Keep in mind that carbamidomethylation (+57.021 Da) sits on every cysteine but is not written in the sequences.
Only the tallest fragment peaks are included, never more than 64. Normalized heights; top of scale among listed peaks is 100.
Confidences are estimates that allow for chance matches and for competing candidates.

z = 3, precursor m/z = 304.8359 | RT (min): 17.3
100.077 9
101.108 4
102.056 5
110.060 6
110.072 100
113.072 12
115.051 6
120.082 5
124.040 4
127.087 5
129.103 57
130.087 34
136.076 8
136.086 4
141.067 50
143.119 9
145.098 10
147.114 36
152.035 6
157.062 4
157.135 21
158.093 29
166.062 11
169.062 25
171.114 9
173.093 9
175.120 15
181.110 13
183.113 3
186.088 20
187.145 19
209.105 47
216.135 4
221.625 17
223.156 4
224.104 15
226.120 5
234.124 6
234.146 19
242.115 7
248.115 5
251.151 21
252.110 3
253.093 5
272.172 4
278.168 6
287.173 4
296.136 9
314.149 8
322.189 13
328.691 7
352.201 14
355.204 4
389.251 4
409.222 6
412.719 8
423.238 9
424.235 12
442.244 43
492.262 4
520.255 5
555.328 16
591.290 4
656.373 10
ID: ANATIHASK [99%]
Elemental formula: C38H65N13O13 | Calculated mass: 911.4825 Da | Precursor error: +3.7 ppm | Explained intensity: 69% | Backbone bonds with an ion: 6 of 8 | From protein: J domain-containing protein (CAALFM_C405810WA, Q5A441) | Location: 274-282 | Order not shown by the fragments: A1-N2, H6-A7
Labelled peaks: 110.072 [immonium H]; 129.103 [y1-H2O]; 209.105 [internal HA]; 442.244 [y4]; 147.114 [y1]; 130.087 [y1-NH3]; 158.093 [a2]; 169.062 [b2-NH3]; 251.151 [internal IH]; 186.088 [b2]; 234.146 [y2]; 221.625 [y4++]; 555.328 [y5]; 352.201 [internal TIH]; 181.110 [internal HA-CO]; 322.189 [internal IHA]; 424.235 [y4-H2O]; 145.098 [internal AT-CO]; 656.373 [y6]; 296.136 [internal HAS]; 173.093 [internal AT]; 423.238 [internal ATIH]; 412.719 [y8-NH3++]; 328.691 [y6++]; 409.222 [internal IHAS]; 278.168 [y5++]; 355.204 [y7-H2O++]; 223.156 [internal IH-CO]; 216.135 [y2-H2O]; 101.108 [immonium K]; 591.290 [b6-NH3]; 287.173 [y3-H2O]

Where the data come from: Sample species: Candida albicans. Sample conditions: material: isolated mitochondria; extract: FASP trypsin digest. The protein sample was treated with trypsin for digestion. Mass spectrometer LTQ Orbitrap Elite, fragmentation HCD.